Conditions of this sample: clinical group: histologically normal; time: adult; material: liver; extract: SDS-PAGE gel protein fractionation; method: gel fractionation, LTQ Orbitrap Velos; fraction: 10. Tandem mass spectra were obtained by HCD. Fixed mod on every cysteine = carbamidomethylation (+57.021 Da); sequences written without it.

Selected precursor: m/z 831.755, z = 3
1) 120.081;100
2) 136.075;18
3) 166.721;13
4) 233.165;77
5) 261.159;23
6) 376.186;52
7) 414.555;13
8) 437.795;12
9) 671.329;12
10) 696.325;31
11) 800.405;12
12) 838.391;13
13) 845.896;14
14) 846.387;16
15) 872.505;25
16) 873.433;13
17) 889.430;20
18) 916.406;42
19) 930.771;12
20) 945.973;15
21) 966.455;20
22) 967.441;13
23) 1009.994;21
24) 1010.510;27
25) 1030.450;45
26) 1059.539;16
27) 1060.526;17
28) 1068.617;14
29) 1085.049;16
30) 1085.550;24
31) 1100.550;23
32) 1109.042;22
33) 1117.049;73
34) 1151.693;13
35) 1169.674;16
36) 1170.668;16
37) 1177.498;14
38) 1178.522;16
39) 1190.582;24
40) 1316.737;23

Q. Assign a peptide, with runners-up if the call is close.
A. LFDVQLRPVTFFNGYSDLM[Oxidation]SK, probability 99%

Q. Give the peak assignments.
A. 696.325 is y6 | 916.406 is y8 | 1030.450 is y9 | 889.430 is y15(2+) | 945.973 is y16(2+) | 1009.994 is y17(2+) | 1059.539 is y18(2+) | 1117.049 is y19(2+) | 1190.582 is y20(2+) | 261.159 is b2 | 376.186 is b3 | 872.505 is b7 | 1068.617 is b9 | 1169.674 is b10 | 1316.737 is b11 | 966.455 is y9-CH4SO | 1085.049 is y19-CH4SO(2+) | 233.165 is a2 | 120.081 is immonium F | 136.075 is immonium Y | 1085.550 is y19-CH4SO(2+) isotope | 1170.668 is b10 isotope

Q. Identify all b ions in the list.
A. b2, b3, b7, b9, b10 and b11.